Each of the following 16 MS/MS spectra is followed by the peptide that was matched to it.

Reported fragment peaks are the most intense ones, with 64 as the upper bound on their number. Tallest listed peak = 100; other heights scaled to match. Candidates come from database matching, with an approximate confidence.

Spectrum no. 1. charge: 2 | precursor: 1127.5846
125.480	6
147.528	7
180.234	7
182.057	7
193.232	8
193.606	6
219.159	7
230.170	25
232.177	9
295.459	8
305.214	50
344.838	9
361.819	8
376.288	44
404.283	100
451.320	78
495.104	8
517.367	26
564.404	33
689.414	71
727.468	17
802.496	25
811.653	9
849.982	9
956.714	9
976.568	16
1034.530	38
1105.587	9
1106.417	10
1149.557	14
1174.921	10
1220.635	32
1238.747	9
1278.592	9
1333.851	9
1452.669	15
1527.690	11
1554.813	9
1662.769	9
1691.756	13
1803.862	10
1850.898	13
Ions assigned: 305.214 [intact tag]; 376.288 [a1]; 404.283 [b1]; 451.320 [y1]; 517.367 [b2]; 564.404 [y2]; 689.414 [b4]; 727.468 [y3]; 802.496 [b5]; 976.568 [b7]; 1034.530 [y6]; 1149.557 [y7]; 1220.635 [b9]; 1278.592 [y8]; 1452.669 [y10]; 1527.690 [b12]; 1662.769 [y12-H2O]; 1803.862 [b14]; 1850.898 [y14]
Call: [+304.2071]-VLGDLSSEDGC[+45.9877]TYLK[+304.2071] [very likely]

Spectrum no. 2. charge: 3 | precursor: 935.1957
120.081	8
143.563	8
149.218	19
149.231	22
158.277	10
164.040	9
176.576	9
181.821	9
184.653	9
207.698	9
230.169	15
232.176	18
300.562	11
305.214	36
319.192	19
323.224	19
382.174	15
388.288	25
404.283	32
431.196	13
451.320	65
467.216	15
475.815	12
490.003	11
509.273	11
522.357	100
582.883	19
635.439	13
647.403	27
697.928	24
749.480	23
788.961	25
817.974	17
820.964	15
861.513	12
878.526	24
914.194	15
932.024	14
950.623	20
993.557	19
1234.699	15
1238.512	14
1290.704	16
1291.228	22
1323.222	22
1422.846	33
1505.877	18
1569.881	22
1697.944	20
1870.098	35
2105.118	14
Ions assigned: 305.214 [intact tag]; 404.283 [b1]; 451.320 [y1]; 475.815 [b3++]; 522.357 [y2]; 582.883 [b5++]; 635.439 [y3]; 647.403 [b6++]; 749.480 [y4]; 820.964 [b9++]; 861.513 [y5-NH3]; 878.526 [y5]; 950.623 [b3]; 993.557 [y6]; 1234.699 [y9]; 1422.846 [b7]; 1505.877 [b8-CH4SO]; 1569.881 [b8]; 1697.944 [b10]
Call: (tmtpro)-VK(tmtpro)NLTEEM(ox)AGLDENIAK(tmtpro) [near certain]

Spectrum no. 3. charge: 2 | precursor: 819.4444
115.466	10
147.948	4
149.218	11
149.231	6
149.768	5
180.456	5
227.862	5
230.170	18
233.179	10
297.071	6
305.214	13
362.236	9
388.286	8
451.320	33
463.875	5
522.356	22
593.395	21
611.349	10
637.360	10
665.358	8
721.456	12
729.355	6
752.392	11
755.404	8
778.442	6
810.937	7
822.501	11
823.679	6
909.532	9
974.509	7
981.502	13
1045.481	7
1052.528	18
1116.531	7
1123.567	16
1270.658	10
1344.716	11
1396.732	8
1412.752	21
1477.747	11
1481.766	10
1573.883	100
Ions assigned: 305.214 [intact tag]; 362.236 [b1]; 451.320 [y1]; 522.356 [y2]; 593.395 [y3]; 665.358 [b4-CH4SO]; 721.456 [y4]; 729.355 [b4]; 752.392 [b5-CH4SO]; 810.937 [precursor-NH3++]; 822.501 [y5]; 909.532 [y6]; 981.502 [b7-CH4SO]; 1052.528 [b8-CH4SO]; 1116.531 [b8]; 1123.567 [b9-CH4SO]
Call: (tmtpro)-GM(ox)GYSTQAAK(tmtpro) [near certain]

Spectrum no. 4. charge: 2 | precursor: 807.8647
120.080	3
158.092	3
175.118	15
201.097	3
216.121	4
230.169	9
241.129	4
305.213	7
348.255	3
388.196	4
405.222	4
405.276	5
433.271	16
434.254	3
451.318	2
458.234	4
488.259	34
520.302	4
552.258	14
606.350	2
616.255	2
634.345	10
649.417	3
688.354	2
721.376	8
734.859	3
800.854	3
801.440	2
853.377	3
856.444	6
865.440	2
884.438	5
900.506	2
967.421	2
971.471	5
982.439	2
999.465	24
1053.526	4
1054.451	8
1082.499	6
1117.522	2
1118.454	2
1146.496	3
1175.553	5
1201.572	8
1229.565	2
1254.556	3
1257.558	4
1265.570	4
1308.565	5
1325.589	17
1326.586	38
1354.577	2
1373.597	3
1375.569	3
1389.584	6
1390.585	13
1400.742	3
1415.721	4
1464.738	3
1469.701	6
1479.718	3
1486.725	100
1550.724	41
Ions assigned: 120.080 [Imm-F]; 158.092 [y1-NH3]; 175.118 [y1]; 305.213 [intact tag]; 405.222 [y3-CH4SO]; 405.276 [a1]; 433.271 [b1]; 520.302 [b2]; 552.258 [y4-CH4SO]; 606.350 [a3]; 616.255 [y4]; 634.345 [b3]; 721.376 [b4]; 856.444 [a5]; 884.438 [b5]; 971.471 [a6]; 982.439 [b6-NH3]; 999.465 [b6]; 1082.499 [b7-CH4SO]; 1118.454 [y9-CH4SO]; 1146.496 [b7]; 1229.565 [b8-CH4SO]
Call: (tmtpro)-QSNSYDM(ox)FM(ox)R [near certain]

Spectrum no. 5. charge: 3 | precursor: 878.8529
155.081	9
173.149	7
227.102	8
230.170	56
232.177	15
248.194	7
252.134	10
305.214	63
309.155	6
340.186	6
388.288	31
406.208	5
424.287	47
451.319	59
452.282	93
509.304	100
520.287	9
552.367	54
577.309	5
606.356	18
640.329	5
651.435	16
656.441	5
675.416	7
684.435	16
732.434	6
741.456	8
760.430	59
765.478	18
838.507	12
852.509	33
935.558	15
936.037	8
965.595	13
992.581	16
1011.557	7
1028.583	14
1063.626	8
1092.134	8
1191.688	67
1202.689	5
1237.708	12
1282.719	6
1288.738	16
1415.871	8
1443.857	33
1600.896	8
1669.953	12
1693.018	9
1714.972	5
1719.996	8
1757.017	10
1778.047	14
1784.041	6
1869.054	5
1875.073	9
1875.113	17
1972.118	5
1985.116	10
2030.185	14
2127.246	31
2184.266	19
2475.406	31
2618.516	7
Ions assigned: 155.081 [int GP]; 227.102 [int PE]; 252.134 [int GPP]; 305.214 [intact tag]; 309.155 [int GPPG]; 340.186 [int PEI]; 406.208 [int PGPPG]; 424.287 [a1]; 451.319 [y1]; 452.282 [b1]; 509.304 [b2]; 552.367 [y2]; 606.356 [b3]; 640.329 [int PEISNV]; 651.435 [y3]; 684.435 [int PPGK(tmtpro)]; 732.434 [a5]; 760.430 [b5]; 765.478 [y4]; 838.507 [int PGPPGK(tmtpro)]; 852.509 [y5]; 965.595 [y6]; 1011.557 [b8]; 1063.626 [y15++]; 1092.134 [y16++]; 1191.688 [y8]; 1415.871 [a9]; 1443.857 [b9]; 1669.953 [b11]; 1875.113 [y12]
Call: (tmtpro)-FGPPGPPGK(tmtpro)PEISNVTK(tmtpro) [near certain]

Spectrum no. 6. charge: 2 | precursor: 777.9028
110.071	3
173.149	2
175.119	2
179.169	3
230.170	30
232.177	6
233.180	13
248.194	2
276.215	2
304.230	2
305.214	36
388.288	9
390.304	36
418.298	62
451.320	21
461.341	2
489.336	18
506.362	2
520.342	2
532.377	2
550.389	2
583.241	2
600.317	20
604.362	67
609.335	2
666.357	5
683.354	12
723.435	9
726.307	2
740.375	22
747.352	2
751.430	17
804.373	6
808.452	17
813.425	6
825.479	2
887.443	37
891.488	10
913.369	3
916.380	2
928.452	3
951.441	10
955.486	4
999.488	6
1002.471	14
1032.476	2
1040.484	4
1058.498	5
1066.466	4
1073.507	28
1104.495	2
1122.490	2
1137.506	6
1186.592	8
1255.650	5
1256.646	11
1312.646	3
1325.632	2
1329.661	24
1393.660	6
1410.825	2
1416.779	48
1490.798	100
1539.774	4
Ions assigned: 305.214 [intact tag]; 390.304 [a1]; 418.298 [b1]; 451.320 [y1]; 461.341 [a2]; 489.336 [b2]; 600.317 [y2]; 604.362 [b3]; 683.354 [y3-CH4SO]; 723.435 [a4]; 740.375 [y4-CH4SO]; 747.352 [y3]; 751.430 [b4]; 804.373 [y4]; 808.452 [b5]; 887.443 [y5-CH4SO]; 891.488 [b6-CH4SO]; 951.441 [y5]; 955.486 [b6]; 1002.471 [y6-CH4SO]; 1040.484 [b7-CH4SO]; 1066.466 [y6]; 1073.507 [y7-CH4SO]; 1137.506 [y7]
Call: [+304.2071]-IADFGM[+15.9949]C[+45.9877]K[+304.2071] [very likely]

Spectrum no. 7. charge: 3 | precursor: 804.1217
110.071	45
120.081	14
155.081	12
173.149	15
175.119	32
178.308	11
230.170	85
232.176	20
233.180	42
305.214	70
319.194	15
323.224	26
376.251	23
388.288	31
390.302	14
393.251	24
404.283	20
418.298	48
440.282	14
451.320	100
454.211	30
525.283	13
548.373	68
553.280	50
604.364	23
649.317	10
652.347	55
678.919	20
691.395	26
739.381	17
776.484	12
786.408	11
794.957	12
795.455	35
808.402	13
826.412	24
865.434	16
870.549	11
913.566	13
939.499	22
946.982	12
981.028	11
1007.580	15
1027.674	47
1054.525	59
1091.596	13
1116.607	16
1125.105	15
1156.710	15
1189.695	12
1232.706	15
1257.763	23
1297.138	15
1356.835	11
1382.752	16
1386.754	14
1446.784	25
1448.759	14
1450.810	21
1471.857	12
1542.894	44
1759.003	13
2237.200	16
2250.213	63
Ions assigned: 305.214 [intact tag]; 451.320 [y1]; 454.211 [b1]; 525.283 [a2]; 553.280 [b2]; 652.347 [b3]; 678.919 [y7++]; 739.381 [b4]; 808.402 [b5-H2O]; 826.412 [b5]; 939.499 [b6]; 1027.674 [y4]; 1054.525 [b7]; 1156.710 [y5]; 1257.763 [y6]; 1356.835 [y7]; 1471.857 [y8]; 1759.003 [y11]
Call: [+304.2071]-C[+45.9877]VVSSLDVTESGK[+304.2071]K[+304.2071] [very likely]

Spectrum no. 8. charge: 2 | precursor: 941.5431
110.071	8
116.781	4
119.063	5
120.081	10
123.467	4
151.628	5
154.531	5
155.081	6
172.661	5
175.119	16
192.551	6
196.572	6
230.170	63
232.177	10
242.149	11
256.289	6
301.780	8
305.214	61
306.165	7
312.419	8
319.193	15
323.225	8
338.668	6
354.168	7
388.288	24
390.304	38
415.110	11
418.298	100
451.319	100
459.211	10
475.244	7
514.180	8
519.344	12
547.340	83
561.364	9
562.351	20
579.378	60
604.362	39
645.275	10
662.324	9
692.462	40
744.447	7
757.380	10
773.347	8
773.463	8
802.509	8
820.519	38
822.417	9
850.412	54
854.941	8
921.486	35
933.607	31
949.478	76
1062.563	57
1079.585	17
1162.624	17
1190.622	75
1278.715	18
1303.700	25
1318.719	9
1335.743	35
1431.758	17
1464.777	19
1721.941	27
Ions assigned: 155.081 [int GP]; 242.149 [int LQ]; 305.214 [intact tag]; 390.304 [a1]; 418.298 [b1]; 451.319 [y1]; 459.211 [int PC[+45.9877]VL]; 519.344 [a2]; 547.340 [b2]; 561.364 [y2-H2O]; 562.351 [y2-NH3]; 579.378 [y2]; 604.362 [b3]; 692.462 [y3]; 802.509 [y4-H2O]; 820.519 [y4]; 822.417 [a5]; 850.412 [b5]; 921.486 [a6]; 933.607 [y5]; 949.478 [b6]; 1062.563 [b7]; 1162.624 [a8]; 1190.622 [b8]; 1278.715 [y8]; 1303.700 [b9]; 1318.719 [y9-NH3]; 1335.743 [y9]; 1431.758 [b10]; 1464.777 [y10]
Call: [+304.2071]-LEGPC[+45.9877]VLQIQK[+304.2071] [very likely]

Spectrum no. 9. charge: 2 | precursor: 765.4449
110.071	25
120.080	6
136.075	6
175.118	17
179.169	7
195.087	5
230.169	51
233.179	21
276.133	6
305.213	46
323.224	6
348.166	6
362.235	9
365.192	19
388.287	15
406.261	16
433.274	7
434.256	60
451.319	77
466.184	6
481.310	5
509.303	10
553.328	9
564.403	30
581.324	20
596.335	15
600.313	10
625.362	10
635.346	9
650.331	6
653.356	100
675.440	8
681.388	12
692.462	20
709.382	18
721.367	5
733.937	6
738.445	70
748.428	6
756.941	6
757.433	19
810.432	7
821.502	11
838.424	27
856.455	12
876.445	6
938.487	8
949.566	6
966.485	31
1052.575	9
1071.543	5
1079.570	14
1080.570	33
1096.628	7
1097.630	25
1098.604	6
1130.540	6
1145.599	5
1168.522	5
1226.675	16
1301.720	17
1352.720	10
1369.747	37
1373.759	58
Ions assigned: 120.080 [Imm-F]; 305.213 [intact tag]; 406.261 [a1]; 434.256 [b1]; 451.319 [y1]; 553.328 [a2]; 564.403 [y2]; 581.324 [b2]; 675.440 [y3-NH3]; 681.388 [a3]; 692.462 [y3]; 709.382 [b3]; 810.432 [a4]; 821.502 [y4]; 838.424 [b4]; 938.487 [a5]; 949.566 [y5]; 966.485 [b5]; 1079.570 [b6]; 1096.628 [y6]
Call: (tmtpro)-EFQEQLK(tmtpro) [near certain]

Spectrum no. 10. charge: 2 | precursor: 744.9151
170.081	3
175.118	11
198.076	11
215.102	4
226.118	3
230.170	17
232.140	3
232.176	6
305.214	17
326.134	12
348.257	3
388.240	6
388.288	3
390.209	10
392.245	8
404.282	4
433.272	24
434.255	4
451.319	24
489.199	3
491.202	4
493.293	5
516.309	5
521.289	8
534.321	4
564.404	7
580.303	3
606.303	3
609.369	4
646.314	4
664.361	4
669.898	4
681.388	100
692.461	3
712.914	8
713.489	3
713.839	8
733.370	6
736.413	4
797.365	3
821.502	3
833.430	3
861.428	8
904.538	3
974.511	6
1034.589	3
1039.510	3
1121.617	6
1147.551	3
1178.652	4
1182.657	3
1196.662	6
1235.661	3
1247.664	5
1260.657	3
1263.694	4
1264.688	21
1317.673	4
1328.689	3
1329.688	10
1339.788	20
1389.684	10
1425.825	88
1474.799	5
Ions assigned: 305.214 [intact tag]; 392.245 [b1]; 451.319 [y1]; 493.293 [a2]; 521.289 [b2]; 564.404 [y2]; 692.461 [y3]; 712.914 [precursor-CH4SO++]; 733.370 [b4-CH4SO]; 797.365 [b4]; 821.502 [y4]; 861.428 [b5-CH4SO]; 904.538 [y5-CH4SO]; 974.511 [b6-CH4SO]
Call: (tmtpro)-SEM(ox)EQLK(tmtpro) [very likely]

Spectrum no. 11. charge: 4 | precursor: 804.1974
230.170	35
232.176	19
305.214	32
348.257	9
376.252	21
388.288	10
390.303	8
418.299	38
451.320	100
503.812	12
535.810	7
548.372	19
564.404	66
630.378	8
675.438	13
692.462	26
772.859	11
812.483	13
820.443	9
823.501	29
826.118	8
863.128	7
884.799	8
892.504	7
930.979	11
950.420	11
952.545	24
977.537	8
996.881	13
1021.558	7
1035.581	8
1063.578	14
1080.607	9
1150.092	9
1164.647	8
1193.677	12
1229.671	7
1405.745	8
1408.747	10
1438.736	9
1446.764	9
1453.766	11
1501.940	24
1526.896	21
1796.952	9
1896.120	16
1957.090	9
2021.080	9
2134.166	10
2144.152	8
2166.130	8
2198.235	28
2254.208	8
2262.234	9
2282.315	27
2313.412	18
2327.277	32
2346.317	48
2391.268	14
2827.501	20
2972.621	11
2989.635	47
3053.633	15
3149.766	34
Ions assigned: 305.214 [intact tag]; 348.257 [a1]; 376.252 [b1]; 451.320 [y1]; 535.810 [b4++]; 564.404 [y2]; 675.438 [y3-NH3]; 692.462 [y3]; 823.501 [y4]; 952.545 [y5]; 1063.578 [y6-NH3]; 1080.607 [y6]; 1193.677 [y7]; 1453.766 [y9]; 1957.090 [b9-CH4SO]; 2021.080 [b9]; 2134.166 [b10]; 2144.152 [y12]; 2198.235 [b11-CH4SO]; 2262.234 [b11]; 2327.277 [b12-CH4SO]; 2391.268 [b12]
Call: (tmtpro)-AM(ox)K(tmtpro)DEEK(tmtpro)MELQEMQLK(tmtpro) [near certain]

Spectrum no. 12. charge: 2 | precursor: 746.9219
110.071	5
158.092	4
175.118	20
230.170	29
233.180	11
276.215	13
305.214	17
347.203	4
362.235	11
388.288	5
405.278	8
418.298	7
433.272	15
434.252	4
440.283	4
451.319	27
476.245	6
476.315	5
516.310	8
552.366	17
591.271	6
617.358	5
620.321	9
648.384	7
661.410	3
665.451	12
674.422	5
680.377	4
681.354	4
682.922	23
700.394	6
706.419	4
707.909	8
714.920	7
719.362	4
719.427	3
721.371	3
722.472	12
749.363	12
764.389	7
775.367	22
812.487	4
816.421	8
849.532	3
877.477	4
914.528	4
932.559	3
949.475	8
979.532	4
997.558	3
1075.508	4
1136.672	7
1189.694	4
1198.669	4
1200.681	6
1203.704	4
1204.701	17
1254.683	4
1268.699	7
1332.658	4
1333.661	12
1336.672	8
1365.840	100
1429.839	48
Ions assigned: 305.214 [intact tag]; 362.235 [b1]; 405.278 [a2]; 433.272 [b2]; 451.319 [y1]; 516.310 [b3-CH4SO]; 552.366 [y2]; 617.358 [b4-CH4SO]; 665.451 [y3]; 681.354 [b4]; 714.920 [precursor-CH4SO++]; 764.389 [b5-CH4SO]; 812.487 [y4]; 849.532 [y5-CH4SO]; 877.477 [b6-CH4SO]
Call: (tmtpro)-GAM(ox)TM(ox)LTK(tmtpro) [very likely]

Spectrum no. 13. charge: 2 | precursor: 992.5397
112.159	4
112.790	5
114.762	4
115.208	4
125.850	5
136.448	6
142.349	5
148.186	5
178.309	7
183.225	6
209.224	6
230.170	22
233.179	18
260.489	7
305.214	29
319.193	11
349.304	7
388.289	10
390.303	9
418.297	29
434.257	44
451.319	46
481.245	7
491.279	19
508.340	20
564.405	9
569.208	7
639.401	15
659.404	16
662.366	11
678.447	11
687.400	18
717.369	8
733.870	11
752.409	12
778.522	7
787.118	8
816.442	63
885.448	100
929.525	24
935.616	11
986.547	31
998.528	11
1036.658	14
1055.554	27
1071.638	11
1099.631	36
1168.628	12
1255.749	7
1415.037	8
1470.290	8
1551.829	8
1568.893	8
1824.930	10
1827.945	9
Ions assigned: 305.214 [intact tag]; 434.257 [b1]; 451.319 [y1]; 491.279 [b2]; 639.401 [y3]; 659.404 [a4]; 687.400 [b4]; 816.442 [b5]; 885.448 [y5]; 929.525 [b6]; 986.547 [b7]; 998.528 [y6]; 1055.554 [y7]; 1071.638 [a8]; 1099.631 [b8]; 1168.628 [y8]
Call: [+304.2071]-EGPVEIGLPC[+45.9877]STK[+304.2071] [very likely]

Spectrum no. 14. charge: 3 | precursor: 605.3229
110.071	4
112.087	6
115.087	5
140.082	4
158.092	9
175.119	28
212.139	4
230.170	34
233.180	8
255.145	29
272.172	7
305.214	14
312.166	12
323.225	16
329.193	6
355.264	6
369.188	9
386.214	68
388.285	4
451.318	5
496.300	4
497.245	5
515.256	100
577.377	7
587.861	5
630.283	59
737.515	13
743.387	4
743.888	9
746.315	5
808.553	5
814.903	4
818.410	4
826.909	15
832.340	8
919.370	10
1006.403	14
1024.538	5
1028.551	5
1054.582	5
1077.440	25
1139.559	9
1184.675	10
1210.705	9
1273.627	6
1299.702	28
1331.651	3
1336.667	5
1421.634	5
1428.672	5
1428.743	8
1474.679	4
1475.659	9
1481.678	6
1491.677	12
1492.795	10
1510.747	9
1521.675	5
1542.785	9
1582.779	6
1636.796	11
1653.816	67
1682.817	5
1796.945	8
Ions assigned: 112.087 [Imm-R-NH3]; 158.092 [y1-NH3]; 175.119 [y1]; 255.145 [y2-NH3]; 272.172 [y2]; 305.214 [intact tag]; 312.166 [y3-NH3]; 329.193 [y3]; 369.188 [y4-NH3]; 386.214 [y4]; 497.245 [y5-H2O]; 515.256 [y5]; 630.283 [y6]; 737.515 [b1]; 743.387 [b9++]; 808.553 [b2]; 832.340 [y8]; 919.370 [y9]; 1006.403 [y10]; 1077.440 [y11]; 1184.675 [b6]; 1299.702 [b7]; 1428.743 [b8]; 1542.785 [b10]
Call: (tmtpro)-K(tmtpro)ASSSDDEGGPR [near certain]

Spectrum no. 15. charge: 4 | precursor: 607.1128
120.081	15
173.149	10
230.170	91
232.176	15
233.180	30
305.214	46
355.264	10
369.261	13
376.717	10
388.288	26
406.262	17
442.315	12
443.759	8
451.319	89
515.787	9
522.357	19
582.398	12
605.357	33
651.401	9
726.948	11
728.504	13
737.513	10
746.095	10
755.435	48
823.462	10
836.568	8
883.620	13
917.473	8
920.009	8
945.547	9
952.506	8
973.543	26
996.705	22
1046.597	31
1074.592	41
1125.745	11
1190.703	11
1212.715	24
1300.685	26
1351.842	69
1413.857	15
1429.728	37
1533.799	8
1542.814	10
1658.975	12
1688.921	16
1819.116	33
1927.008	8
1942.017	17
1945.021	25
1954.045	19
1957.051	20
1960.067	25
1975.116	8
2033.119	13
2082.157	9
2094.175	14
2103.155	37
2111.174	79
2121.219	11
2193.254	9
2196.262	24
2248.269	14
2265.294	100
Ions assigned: 305.214 [intact tag]; 369.261 [b1++]; 442.315 [y2++]; 443.759 [b2++]; 451.319 [y1]; 726.948 [y7++]; 737.513 [b1]; 883.620 [y2]; 945.547 [a3]; 973.543 [b3]; 996.705 [y3]; 1046.597 [a4]; 1074.592 [b4]; 1125.745 [y4]; 1300.685 [b6]; 1351.842 [y6]; 1429.728 [b7]; 1542.814 [b8]; 1688.921 [y9]; 1975.116 [b9]
Call: [+304.2071]-K[+304.2071]C[+45.9877]STPEEIK[+304.2071]K[+304.2071] [very likely]

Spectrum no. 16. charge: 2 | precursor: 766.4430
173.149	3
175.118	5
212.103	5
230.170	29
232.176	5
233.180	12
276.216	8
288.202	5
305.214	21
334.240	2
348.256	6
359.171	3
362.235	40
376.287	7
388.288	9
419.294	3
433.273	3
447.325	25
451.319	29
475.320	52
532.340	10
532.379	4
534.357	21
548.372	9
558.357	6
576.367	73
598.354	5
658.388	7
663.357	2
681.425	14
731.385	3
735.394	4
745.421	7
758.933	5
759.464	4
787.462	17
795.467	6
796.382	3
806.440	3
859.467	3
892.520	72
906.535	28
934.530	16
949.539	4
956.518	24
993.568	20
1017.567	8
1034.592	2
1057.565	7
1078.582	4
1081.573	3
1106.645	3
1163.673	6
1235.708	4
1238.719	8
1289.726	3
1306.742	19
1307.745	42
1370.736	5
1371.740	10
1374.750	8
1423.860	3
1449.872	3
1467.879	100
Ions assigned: 305.214 [intact tag]; 334.240 [a1]; 359.171 [int PNF]; 362.235 [b1]; 447.325 [a2]; 451.319 [y1]; 475.320 [b2]; 534.357 [y2-CH4SO]; 548.372 [a3]; 558.357 [b3-H2O]; 576.367 [b3]; 598.354 [y2]; 681.425 [y3-CH4SO]; 745.421 [y3]; 759.464 [a5]; 787.462 [b5]; 795.467 [y4-CH4SO]; 859.467 [y4]; 892.520 [y5-CH4SO]; 906.535 [a6]; 934.530 [b6]; 956.518 [y5]; 993.568 [y6-CH4SO]; 1017.567 [b7-CH4SO]; 1057.565 [y6]; 1081.573 [b7]; 1106.645 [y7-CH4SO]
Call: (tmtpro)-GITPNFM(ox)K(tmtpro) [near certain]

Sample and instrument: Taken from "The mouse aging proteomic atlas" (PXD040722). Taxon: Mus musculus. The protein sample was treated with trypsin for digestion. MS/MS acquired on Orbitrap Fusion Lumos.